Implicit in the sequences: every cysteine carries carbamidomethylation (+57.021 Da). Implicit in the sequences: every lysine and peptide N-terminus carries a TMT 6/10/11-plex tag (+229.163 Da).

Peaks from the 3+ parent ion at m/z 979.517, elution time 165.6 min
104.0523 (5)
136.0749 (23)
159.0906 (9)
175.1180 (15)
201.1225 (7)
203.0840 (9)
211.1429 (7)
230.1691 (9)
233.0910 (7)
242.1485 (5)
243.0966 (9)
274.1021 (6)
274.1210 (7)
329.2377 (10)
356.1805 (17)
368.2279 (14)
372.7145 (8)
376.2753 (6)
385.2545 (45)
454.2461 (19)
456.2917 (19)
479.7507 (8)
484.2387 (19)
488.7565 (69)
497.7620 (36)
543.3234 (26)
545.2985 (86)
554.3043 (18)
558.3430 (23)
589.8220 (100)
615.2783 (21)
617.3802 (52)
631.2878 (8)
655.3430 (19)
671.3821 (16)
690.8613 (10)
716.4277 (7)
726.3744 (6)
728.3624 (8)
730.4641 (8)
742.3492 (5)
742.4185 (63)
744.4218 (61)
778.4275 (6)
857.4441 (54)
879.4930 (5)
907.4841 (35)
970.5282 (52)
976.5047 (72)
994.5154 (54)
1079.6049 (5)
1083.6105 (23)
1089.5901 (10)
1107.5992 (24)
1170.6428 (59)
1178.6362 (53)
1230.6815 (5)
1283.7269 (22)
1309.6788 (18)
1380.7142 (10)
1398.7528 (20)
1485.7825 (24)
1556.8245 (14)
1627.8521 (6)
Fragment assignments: 175.1180 y1, 385.2545 y3, 456.2917 y4, 543.3234 y5, 671.3821 y6, 742.4185 y7, 857.4441 y8, 970.5282 y9, 1083.6105 y10, 1170.6428 y11, 1283.7269 y12, 1398.7528 y13, 1485.7825 y14, 1556.8245 y15, 1627.8521 y16, 329.2377 b1, 558.3430 b4, 744.4218 b5, 907.4841 b6, 994.5154 b7, 1107.5992 b8, 1178.6362 b9, 1309.6788 b10, 1380.7142 b11, 368.2279 y3-NH3, 976.5047 b7-H2O, 1089.5901 b8-H2O, 716.4277 a5, 879.4930 a6, 1079.6049 a8, 201.1225 int SL, 203.0840 int AM, 211.1429 int PL, 274.1021 int ASD, 274.1210 int AMA, 104.0523 imm(M), 136.0749 imm(Y), 159.0906 imm(W), 230.1691 tag ion
Sequences that fit:
1) VAGTWYSLAMAASDISLLDAQSAPLR [firm, 99%]
PTMs: only the fixed ones
Elemental formula: C128[13C]4H211N32[15N]O40S
Theoretical neutral mass: 2935.5316 Da
Explained intensity: 63%
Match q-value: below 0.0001
Protein: Beta-lactoglobulin (LGB, P02754)
Residues: 31-56
Protein's organism: Bos taurus
Stretches of unproven order: A2-T4, P24-L25

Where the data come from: The origin of the sample is Felis catus. Recorded for this sample: material: kidney cortex. Enzymatic digestion was performed using trypsin. Mass spectrometer used: Orbitrap Fusion Lumos.